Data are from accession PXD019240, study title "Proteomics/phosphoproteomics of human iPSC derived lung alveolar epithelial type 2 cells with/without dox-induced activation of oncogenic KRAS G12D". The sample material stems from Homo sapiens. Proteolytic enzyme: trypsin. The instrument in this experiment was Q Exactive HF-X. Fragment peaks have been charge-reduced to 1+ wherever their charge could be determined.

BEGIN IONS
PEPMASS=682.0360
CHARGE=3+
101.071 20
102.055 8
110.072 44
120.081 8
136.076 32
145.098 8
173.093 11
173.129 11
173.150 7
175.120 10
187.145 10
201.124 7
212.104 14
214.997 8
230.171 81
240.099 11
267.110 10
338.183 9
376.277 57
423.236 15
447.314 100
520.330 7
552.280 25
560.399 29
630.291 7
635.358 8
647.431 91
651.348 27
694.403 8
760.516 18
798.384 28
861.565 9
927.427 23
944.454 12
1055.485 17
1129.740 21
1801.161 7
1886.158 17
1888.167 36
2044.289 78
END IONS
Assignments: 447.314 (y2), 647.431 (y4), 230.171 (intact tag), 376.277 (y1), 110.072 (H immonium), 560.399 (y3), 798.384 (b7), 651.348 (b6), 552.280 (b5), 927.427 (b8), 101.071 (Q immonium), 760.516 (y5), 1055.485 (b9), 423.236 (b4), 173.129 (internal IS-CO), 173.093 (b2), 267.110 (internal HE), 861.565 (y6), 145.098 (a2), 102.055 (E immonium), 201.124 (internal IS)
Ranked matches: {"TAIHEVM(+15.99)EQQTISIAK(+229.16)": 0.99}
Mods: oxidation on M7 and a TMT 6/10/11-plex tag on K16
Elemental formula: C85[13C]4H151N22[15N]O29S
Monoisotopic mass: 2043.0873 Da
Intensity explained: 67%
Backbone bonds with an ion: 13 of 15
From protein: DNA replication licensing factor MCM7 (MCM7, P33993)
Taxon: Homo sapiens
Measured neutral mass: 2043.086 Da
Residues the ladder does not order: T1-A2, I3-H4